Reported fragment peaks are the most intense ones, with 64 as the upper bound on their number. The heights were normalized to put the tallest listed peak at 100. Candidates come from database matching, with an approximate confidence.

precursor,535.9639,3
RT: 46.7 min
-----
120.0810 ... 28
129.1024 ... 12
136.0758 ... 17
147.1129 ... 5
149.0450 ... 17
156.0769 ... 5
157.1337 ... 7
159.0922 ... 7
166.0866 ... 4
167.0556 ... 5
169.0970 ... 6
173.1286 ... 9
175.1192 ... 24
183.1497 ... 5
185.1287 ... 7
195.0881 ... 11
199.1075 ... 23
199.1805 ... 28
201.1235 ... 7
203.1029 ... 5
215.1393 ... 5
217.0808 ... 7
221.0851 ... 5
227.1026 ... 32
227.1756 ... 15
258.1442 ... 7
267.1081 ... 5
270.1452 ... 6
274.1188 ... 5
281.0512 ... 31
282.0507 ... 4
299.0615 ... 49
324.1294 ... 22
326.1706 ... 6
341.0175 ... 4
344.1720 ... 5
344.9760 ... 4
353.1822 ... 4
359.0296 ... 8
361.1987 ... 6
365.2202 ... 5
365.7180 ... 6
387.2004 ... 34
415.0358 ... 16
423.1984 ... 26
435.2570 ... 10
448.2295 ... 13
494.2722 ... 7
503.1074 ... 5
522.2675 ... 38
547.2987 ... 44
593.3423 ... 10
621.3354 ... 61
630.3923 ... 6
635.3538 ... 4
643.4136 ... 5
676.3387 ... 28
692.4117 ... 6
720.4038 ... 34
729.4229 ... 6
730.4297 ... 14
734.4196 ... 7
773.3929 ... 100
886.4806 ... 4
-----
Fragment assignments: 159.0922 W immonium; 175.1192 y1; 195.0881 b2; 199.1075 PE-CO internal; 227.1026 PE internal; 267.1081 HE internal; 274.1188 SW internal; 324.1294 b3; 326.1706 PEV internal; 344.1720 y2-NH3; 361.1987 y2; 387.2004 y6^2+; 423.1984 b4; 448.2295 y3; 494.2722 a5; 522.2675 b5; 547.2987 y4; 593.3423 a6; 621.3354 b6; 676.3387 y5; 692.4117 a7; 720.4038 b7; 773.3929 y6; 886.4806 y7
Best match: GHEVVVVIPEVSWR
Confidence in the match: almost certain, 99%
Modifications: none | Calculated mass: 1604.8675 Da | Backbone bonds with an ion: 12 of 13 | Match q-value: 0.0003 | Species: Mus musculus | Neutral mass: 1604.870 Da | Residues whose order the peaks leave open: G1-H2

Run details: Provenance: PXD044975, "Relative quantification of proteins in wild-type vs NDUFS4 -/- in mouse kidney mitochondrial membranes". The analysed material came from Mus musculus. Sample conditions: material: kidney mitochondrial membranes; genotype: Ndufs4 knockout (-/-); health: Leigh syndrome model; time: age 4-5 weeks. The protease here was trypsin. Tandem mass spectra were obtained on Q Exactive HF by means of HCD fragmentation.